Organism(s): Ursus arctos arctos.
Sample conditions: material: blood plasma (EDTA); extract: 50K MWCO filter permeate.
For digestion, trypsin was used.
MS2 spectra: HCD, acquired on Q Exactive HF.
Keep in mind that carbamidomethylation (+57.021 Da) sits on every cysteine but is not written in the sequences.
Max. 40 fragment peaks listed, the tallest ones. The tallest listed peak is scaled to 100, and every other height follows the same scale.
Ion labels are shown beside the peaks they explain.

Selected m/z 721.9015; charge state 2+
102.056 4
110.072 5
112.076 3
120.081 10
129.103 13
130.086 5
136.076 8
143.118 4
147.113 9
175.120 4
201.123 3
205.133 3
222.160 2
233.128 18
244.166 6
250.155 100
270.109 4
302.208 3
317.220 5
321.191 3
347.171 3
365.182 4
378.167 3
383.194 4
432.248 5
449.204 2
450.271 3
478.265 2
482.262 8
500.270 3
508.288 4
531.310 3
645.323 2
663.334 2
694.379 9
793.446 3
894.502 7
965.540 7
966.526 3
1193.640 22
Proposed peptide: unassigned
Measured neutral mass: 1441.788 Da